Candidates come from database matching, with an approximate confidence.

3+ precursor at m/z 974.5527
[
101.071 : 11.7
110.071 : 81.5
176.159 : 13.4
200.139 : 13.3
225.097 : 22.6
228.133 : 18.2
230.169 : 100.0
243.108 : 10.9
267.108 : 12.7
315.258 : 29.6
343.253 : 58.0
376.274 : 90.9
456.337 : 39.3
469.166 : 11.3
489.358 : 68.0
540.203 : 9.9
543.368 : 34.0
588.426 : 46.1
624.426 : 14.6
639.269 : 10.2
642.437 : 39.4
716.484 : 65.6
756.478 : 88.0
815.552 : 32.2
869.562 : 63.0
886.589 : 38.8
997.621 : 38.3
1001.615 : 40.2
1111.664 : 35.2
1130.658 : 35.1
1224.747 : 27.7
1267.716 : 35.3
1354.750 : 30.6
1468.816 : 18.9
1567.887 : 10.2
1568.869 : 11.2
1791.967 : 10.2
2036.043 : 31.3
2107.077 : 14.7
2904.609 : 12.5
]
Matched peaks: y1 +K(tmt) at 376.274 | y2 +L at 489.358 | y3 +V at 588.426 | y4 +Q at 716.484 | y5 +V at 815.552 | y6 +A at 886.589 | y7 +D at 1001.615 | y8 +E at 1130.658 | y9 +H at 1267.716 | y10 +S at 1354.750 | b1 +(tmt)-I at 343.253 | b2 +I at 456.337 | b3 +S at 543.368 | b4 +V at 642.437 | b5 +N at 756.478 | b6 +L at 869.562 | b7 +Q at 997.621 | b8 +N at 1111.664 | b9 +L at 1224.747 | b11 +ED at 1468.816 | b12 +V at 1567.887 | b14 +SH at 1791.967 | b16 +ED at 2036.043 | b17 +A at 2107.077 | b4-H2O at 624.426 | a1 at 315.258 | int NL-CO at 200.139 | int SH at 225.097 | int NL at 228.133 | int QN at 243.108 | int HE at 267.108 | int SHED at 469.166 | immonium Q at 101.071 | immonium H at 110.071 | tag ion at 230.169
Putative peptide: (tmt)-IISVNLQNLEDVSHEDAVQVLK(tmt) 99%
Precursor mass error: +3.0 ppm; Bonds covered: 20 of 21; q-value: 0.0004; From protein: PDZ domain-containing protein (NEMVEDRAFT_v1g34458, A7RR65); Protein's organism: Nematostella vectensis

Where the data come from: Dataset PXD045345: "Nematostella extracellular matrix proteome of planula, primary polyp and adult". The sample was taken from Nematostella vectensis. Conditions of this sample: material: decellularized mesoglea (extracellular matrix). The proteins were cleaved with trypsin. Run on Q Exactive.